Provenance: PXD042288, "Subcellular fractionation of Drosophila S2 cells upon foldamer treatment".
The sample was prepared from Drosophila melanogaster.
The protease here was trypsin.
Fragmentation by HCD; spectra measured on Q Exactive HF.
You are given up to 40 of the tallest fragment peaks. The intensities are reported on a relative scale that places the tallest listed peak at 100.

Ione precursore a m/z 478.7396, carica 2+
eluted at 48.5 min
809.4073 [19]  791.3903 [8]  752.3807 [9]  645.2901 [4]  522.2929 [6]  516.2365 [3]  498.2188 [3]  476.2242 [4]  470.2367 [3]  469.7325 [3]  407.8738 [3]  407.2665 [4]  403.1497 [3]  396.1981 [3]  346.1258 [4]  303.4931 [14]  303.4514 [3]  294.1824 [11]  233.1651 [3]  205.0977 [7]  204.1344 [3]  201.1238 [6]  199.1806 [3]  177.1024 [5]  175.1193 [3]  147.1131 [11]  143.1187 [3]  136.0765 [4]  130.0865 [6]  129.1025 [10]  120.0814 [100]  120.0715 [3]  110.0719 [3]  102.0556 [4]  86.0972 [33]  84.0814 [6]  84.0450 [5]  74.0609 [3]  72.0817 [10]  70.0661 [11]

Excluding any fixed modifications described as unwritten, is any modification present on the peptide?
Nope.

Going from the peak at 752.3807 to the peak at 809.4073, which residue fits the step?
Between the peaks lies a gap of 57.0266, matching glycine (G), for which the residue mass is 57.0215.

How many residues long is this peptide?
The peptide has 8 residues.

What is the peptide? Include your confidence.
FGTEDLFK (confidence 99%)

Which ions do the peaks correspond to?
[(74.0609, "immonium T"), (84.0450, "immonium E-H2O"), (84.0814, "immonium K-NH3"), (86.0972, "immonium L/I"), (102.0556, "immonium E"), (120.0814, "immonium F"), (129.1025, "y1-H2O"), (130.0865, "y1-NH3"), (147.1131, "y1"), (177.1024, "a2"), (205.0977, "b2"), (294.1824, "y2"), (346.1258, "internal TED"), (396.1981, "y7-H2O 2+"), (403.1497, "internal GTED"), (407.2665, "y3"), (469.7325, "precursor-H2O 2+"), (470.2367, "precursor-H2O 2+ 13C"), (522.2929, "y4"), (645.2901, "b6-H2O"), (752.3807, "y6"), (791.3903, "y7-H2O"), (809.4073, "y7")]

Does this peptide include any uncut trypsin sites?
None.

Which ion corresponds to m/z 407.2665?
m/z 407.2665 corresponds to y3, i.e. the last 3 residues (LFK), charge 1+.